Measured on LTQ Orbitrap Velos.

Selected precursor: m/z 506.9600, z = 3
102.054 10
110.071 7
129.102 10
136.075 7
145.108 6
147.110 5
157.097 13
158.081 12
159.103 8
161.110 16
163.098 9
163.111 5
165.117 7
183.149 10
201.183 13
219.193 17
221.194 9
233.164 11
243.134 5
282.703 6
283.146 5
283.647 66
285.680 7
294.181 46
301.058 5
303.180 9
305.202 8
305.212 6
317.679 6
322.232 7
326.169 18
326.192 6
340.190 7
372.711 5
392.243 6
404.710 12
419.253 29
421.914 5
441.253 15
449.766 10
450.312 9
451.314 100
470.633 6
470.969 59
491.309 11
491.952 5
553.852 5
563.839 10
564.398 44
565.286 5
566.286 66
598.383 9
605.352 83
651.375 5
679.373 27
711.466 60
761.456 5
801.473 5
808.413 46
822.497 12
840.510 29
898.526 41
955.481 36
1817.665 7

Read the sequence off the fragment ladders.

The precursor's neutral mass is 1517.858 Da, given m/z 506.9600 and charge 3+.

y fragments, read from the C-terminus, starting with one water and one proton (19.018):
y1 451.314: +432.296 = K(+304.21)
y2 564.398: +113.084 = L/I
y3 711.466: +147.068 = F
y4 840.510: +129.044 = E
Taking the last y ion from MH+ leaves 678.36 = an unresolved gap

b ladder as read from the N-terminus, with a proton (1.007) as the base:
b1 419.253: +418.246 = N with the terminal +304.21
b2 566.286: +147.033 = M(+15.99)
b3 679.373: +113.087 = L/I
b4 808.413: +129.040 = E
b5 955.481: +147.068 = F
How far from the last b ion to MH+ minus water? 545.37 = a mass that would fit K(+304.21) + L/I

The matched sequence, [iTRAQ8plex]-NM[Oxidation]IEFIK[iTRAQ8plex], has a theoretical mass of 1517.874 Da. The mass differences alone cannot distinguish L from I.

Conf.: firm
Peak identities: 451.314 is y(1); 564.398 is y(2); 282.703 is y(2)++; 711.466 is y(3); 840.510 is y(4); 419.253 is b(1); 566.286 is b(2); 679.373 is b(3); 808.413 is b(4); 955.481 is b(5); 822.497 is y(4)-H2O; 651.375 is a(3); 102.054 is imm E; 305.212 is cleaved tag